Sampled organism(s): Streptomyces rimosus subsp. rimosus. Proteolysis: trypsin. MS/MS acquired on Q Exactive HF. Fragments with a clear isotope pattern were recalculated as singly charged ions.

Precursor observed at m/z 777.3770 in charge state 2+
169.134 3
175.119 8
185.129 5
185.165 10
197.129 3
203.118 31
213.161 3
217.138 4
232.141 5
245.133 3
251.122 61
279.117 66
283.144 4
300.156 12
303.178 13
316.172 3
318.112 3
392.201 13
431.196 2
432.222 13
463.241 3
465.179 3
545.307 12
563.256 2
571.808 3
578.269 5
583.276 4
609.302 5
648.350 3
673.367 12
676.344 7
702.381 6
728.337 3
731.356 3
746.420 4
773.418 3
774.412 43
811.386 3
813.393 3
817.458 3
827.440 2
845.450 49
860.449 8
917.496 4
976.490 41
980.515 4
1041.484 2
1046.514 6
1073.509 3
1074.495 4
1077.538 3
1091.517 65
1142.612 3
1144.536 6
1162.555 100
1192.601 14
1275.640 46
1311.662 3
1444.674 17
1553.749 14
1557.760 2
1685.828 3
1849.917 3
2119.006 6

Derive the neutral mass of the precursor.
By the relation M = (m/z − 1.00728) × 2, M is 1552.739 Da.

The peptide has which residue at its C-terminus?
That is arginine (R).

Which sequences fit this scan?
FMIADMATQIEAGR, probability 99%

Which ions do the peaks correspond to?
175.12 is y1, 185.13 is int(IA), 217.14 is int(MI-CO), 232.14 is y2, 245.13 is int(MI), 251.12 is a2, 279.12 is b2, 300.16 is int(IAD), 303.18 is y3, 316.17 is int(MIA), 318.11 is int(ADM), 392.20 is b3, 431.20 is int(MIAD), 432.22 is y4, 463.24 is b4, 545.31 is y5, 578.27 is b5, 673.37 is y6, 774.41 is y7, 827.44 is y8-H2O, 845.45 is y8, 976.49 is y9, 1073.51 is y10-H2O, 1074.50 is y10-NH3, 1091.52 is y10, 1144.54 is y11-H2O, 1162.56 is y11, 1275.64 is y12, 1553.75 is precursor

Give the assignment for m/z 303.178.
m/z: 303.178 | Ion: y3 | Description: the last 3 residues (AGR), charge 1+